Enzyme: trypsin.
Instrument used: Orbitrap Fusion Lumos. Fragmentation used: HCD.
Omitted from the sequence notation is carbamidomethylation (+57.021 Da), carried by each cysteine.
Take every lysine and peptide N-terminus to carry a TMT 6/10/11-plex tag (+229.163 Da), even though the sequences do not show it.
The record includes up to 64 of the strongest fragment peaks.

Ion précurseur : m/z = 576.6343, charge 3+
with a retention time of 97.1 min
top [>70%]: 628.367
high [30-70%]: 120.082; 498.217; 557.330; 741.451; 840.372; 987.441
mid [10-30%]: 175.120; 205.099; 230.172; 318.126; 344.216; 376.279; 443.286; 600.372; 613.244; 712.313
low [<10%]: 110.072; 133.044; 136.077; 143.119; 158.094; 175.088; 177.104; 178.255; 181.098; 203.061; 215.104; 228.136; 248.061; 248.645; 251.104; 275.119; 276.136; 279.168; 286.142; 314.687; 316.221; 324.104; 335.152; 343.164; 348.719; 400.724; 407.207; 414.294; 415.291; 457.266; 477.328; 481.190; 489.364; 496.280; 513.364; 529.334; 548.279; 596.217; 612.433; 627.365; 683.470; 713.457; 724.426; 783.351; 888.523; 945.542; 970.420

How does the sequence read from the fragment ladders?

The neutral mass calculated from the precursor m/z 576.6343 and charge 3+ is 1726.881 Da.

y ions in order from the C-terminus, measured from water plus a proton (19.018):
y1 175.120: +156.102 = R
y2 335.152: +160.032 = C(+57.02)
y3 498.217: +163.065 = Y
y4 613.244: +115.027 = D
y5 712.313: +99.069 = V
y6 783.351: +71.038 = A
y7 840.372: +57.021 = G
y8 987.441: +147.069 = F
Difference between MH+ and the last y ion: 740.45 = a stretch that the mass alone does not identify

Beginning at a proton (1.007), read the b ions from the N-terminus:
b1 344.216: +343.209 = N with the terminal +229.16
b2 443.286: +99.070 = V
b3 557.330: +114.044 = N
b4 628.367: +71.037 = A
b5 741.451: +113.084 = L/I
b6 888.523: +147.072 = F
b7 945.542: +57.019 = G

NVNAIFGAVDYCR is the matched peptide, and its calculated mass is 1726.866 Da. The mass differences alone cannot distinguish L from I.

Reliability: 99%
Assigned peaks:
m/z 120.082: immonium F
m/z 133.044: immonium C(cam)
m/z 136.077: immonium Y
m/z 158.094: y1-NH3
m/z 175.120: y1
m/z 177.104: internal FG-CO
m/z 205.099: internal FG
m/z 215.104: internal VD
m/z 228.136: internal GAV
m/z 230.172: tag ion
m/z 276.136: internal FGA
m/z 286.142: internal AVD
m/z 316.221: a1
m/z 318.126: y2-NH3
m/z 324.104: internal YC
m/z 335.152: y2
m/z 343.164: internal GAVD
m/z 344.216: b1
m/z 415.291: a2
m/z 443.286: b2
m/z 481.190: y3-NH3
m/z 498.217: y3
m/z 529.334: a3
m/z 557.330: b3
m/z 596.217: y4-NH3
m/z 600.372: a4
m/z 613.244: y4
m/z 628.367: b4
m/z 712.313: y5
m/z 713.457: a5
m/z 724.426: b5-NH3
m/z 741.451: b5
m/z 783.351: y6
m/z 840.372: y7
m/z 888.523: b6
m/z 945.542: b7
m/z 970.420: y8-NH3
m/z 987.441: y8